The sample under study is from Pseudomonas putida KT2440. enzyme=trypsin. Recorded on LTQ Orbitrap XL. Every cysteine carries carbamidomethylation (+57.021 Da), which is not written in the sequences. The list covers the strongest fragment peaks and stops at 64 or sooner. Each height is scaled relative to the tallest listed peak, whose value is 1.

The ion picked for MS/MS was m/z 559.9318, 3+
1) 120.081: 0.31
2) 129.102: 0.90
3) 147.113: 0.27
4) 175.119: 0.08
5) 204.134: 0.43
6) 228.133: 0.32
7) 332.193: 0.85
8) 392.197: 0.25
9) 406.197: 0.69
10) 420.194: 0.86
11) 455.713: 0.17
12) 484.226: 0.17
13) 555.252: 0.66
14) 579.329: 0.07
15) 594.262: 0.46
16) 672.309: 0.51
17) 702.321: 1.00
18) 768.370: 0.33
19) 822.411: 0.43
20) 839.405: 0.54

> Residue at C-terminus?
Lysine, i.e. K.

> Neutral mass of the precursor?
Neutral mass: 1676.774 Da; formula: (m/z − 1.00728) × 3.

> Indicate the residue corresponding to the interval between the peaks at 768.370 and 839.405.
A gap of 71.035 fits alanine (A), residue mass 71.037.

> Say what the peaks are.
147.113  y1
204.134  y2
392.197  y4
768.370  y8
839.405  y9
555.252  b5
702.321  b6
420.194  b7 2+
455.713  b8 2+
484.226  b9 2+
594.262  b11 2+
672.309  b13 2+
129.102  y1-H2O
120.081  F immonium

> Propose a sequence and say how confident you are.
[-17.0265]-QRGTEFHAGYGVGMGK - almost certain

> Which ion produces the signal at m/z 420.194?
That peak, m/z 420.194, is b7 2+: the first 7 residues (QRGTEFH), charge 2+.